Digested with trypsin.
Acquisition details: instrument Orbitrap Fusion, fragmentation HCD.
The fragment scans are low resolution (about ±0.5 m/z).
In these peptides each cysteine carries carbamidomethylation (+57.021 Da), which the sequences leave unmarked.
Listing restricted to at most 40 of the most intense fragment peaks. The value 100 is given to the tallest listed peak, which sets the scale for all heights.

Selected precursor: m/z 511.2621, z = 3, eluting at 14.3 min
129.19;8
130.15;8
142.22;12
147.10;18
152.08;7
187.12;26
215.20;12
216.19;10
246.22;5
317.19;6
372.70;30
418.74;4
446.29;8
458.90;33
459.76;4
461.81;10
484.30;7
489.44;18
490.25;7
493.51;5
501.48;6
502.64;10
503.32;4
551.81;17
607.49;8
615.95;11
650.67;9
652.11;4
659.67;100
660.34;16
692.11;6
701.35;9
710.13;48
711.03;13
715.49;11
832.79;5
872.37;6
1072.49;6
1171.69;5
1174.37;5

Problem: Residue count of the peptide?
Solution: It has 14 residues.

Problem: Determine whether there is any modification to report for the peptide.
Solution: No modifications to list.

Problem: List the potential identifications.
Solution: LTSQADARQDEAVK, probability 99%

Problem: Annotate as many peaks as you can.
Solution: y1-18 at 129.19; y1 at 147.10; a2 at 187.12; b2 at 215.20; y2 at 246.22; y3 at 317.19; y4 at 446.29; y8^2 at 458.90; b5-17 at 484.30; b5 at 501.48; y10^2 at 551.81; y11^2 at 615.95; y12-18^2 or y12-17^2 at 650.67; y12^2 at 659.67; y13^2 at 710.13